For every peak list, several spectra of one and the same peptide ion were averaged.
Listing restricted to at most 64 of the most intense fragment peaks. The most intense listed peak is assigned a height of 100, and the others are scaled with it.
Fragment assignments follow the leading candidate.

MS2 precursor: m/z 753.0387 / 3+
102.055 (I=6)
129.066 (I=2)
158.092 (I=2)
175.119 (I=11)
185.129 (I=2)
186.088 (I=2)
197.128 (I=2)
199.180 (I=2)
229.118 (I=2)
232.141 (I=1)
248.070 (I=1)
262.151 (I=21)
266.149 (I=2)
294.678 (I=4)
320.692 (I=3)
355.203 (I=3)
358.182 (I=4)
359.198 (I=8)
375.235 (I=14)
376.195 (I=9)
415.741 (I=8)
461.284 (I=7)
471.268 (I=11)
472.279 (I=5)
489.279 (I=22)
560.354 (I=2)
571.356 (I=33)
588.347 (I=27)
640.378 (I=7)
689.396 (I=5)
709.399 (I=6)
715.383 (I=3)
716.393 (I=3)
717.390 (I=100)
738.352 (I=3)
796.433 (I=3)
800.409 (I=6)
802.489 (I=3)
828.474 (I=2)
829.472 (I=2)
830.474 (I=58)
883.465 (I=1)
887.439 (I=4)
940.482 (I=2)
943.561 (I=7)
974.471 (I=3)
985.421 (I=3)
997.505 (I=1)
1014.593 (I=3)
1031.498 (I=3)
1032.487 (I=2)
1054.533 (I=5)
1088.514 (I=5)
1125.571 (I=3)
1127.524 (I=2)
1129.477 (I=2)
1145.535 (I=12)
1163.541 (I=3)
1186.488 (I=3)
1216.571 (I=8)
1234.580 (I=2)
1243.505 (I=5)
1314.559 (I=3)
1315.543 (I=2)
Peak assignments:
717.390 → b6
830.474 → b7
571.356 → y5
588.347 → b5
489.279 → b4
262.151 → y2
375.235 → y3
1145.535 → y12-H3PO4
471.268 → b4-H2O
175.119 → y1
376.195 → b3
1216.571 → y13-H3PO4
943.561 → b8
461.284 → a4
640.378 → y6-H3PO4
800.409 → y7-H3PO4
102.055 → imm E
689.396 → a6
472.279 → b4-H2O iso1
1243.505 → y12
1088.514 → y11-H3PO4
358.182 → b3-H2O
887.439 → y8-H3PO4
802.489 → a7
1031.498 → y10-H3PO4
320.692 → y6-H3PO4²⁺
1314.559 → y13
985.421 → y8
974.471 → y9-H3PO4
1014.593 → b9
1186.488 → y11
738.352 → y6
560.354 → a5
229.118 → int. VE
185.129 → int. LA
1315.543 → y13 iso1
197.128 → int. PV
158.092 → y1-NH3
1129.477 → y10
129.066 → int. AG
1032.487 → y10-H3PO4 iso1
186.088 → int. AGG
232.141 → b1
248.070 → int. SC(+57.02)
Top candidate: (+144.10)-SGSIVELLAGGGSSC(+57.02)S(+79.97)PVLSR - 99%
Molecular formula: C88[13C]3H158N26[15N]O35PS; Explained intensity: 87%; Source protein: Huntingtin (Htt, P42859); Position in protein: 396-416; Order taken from the database: G2-S3, G12-S13, S14-C15, P17-V18

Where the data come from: Source organism: Mus musculus. MS2 fragmentation method: HCD.